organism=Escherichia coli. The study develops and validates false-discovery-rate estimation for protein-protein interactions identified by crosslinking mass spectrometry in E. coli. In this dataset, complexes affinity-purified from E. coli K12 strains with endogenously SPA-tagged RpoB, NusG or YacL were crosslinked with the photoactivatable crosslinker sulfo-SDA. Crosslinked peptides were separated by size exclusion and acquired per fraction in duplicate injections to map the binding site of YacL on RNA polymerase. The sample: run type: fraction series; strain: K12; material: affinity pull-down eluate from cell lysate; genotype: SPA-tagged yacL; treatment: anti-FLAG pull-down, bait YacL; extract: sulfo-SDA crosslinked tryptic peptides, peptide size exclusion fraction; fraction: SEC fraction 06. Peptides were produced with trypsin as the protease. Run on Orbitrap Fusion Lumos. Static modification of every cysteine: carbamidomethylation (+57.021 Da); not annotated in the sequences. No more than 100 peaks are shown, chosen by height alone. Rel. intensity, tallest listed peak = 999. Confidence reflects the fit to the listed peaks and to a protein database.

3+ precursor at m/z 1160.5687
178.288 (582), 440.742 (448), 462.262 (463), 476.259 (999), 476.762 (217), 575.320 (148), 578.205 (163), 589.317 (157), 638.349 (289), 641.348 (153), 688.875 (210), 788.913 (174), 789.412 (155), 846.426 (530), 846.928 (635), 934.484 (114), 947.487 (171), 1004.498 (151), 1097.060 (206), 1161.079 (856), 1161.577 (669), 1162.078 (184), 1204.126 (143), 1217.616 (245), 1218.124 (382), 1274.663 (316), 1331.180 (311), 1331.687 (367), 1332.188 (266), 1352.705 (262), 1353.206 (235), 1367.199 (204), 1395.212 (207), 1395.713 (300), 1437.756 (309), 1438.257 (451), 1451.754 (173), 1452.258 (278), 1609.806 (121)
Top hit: RRAAGEAPAAPQVTAEDASASLAELLNAGLGGSDNE
Match probability: 0.90
Modifications: none
Theoretical neutral mass: 3478.6924 Da
Precursor error: -2.3 ppm
Matched intensity: 56%
Bonds covered: 13 of 35
Protein match: DNA-directed RNA polymerase subunit beta' (rpoC, P0A8T8)
Protein's organism: Escherichia coli
Precursor neutral mass: 3478.684 Da
Fragment assignments: 476.259 [b10 2+]; 846.928 [b17 2+ 13C]; 846.426 [b17 2+]; 440.742 [b9 2+]; 1218.124 [b25 2+ 13C]; 1331.687 [b27 2+ 13C]; 1331.180 [b27 2+]; 1395.713 [b29 2+ 13C]; 638.349 [b13 2+]; 1452.258 [b30 2+ 13C]; 1332.188 [b27 2+ 13C2]; 1217.616 [b25 2+]; 476.762 [b10 2+ 13C]; 688.875 [b14 2+]; 1395.212 [b29 2+]; 788.913 [b16 2+]; 1451.754 [b30 2+]; 578.205 [y6]; 789.412 [b16 2+ 13C]; 641.348 [b6]; 1004.498 [b21 2+]; 1609.806 [b34 2+]; 934.484 [b10-NH3]